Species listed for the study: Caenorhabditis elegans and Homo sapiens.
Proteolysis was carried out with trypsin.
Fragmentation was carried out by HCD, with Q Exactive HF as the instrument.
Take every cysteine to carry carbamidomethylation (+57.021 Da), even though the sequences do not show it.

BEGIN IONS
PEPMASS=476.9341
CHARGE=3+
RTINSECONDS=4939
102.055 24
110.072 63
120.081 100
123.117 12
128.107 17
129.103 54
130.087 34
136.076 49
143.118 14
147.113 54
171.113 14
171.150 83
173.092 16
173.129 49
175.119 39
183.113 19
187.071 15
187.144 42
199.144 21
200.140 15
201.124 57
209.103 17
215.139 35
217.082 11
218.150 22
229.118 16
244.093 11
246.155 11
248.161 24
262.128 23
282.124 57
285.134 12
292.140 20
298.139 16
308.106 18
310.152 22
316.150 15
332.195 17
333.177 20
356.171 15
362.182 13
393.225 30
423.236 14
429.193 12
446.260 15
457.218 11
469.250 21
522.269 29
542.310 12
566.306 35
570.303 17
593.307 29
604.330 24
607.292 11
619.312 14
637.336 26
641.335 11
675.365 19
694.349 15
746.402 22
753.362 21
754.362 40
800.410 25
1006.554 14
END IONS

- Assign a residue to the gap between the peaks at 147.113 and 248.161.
  The match is threonine (T): gap 101.048, residue mass 101.048.

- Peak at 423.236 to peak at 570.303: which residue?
  Delta = 147.067; match: phenylalanine (F) (residue mass 147.068).

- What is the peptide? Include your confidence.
  ITAHFIAAGGEITK
Conf.: very high, 99%

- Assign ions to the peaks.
    102.055 E immonium
  110.072 H immonium
  120.081 F immonium
  129.103 y(1)-H2O
  130.087 y(1)-NH3
  147.113 y(1)
  187.144 a(2)
  215.139 b(2)
  244.093 internal-GGE
  248.161 y(2)
  292.140 internal-TAH-H2O
  310.152 internal-TAH
  332.195 internal-FIA
  356.171 internal-AHF
  423.236 b(4)
  457.218 internal-TAHF
  542.310 a(5)
  570.303 b(5)
  604.330 y(6)
  675.365 y(7)
  746.402 y(8)
  1006.554 y(10)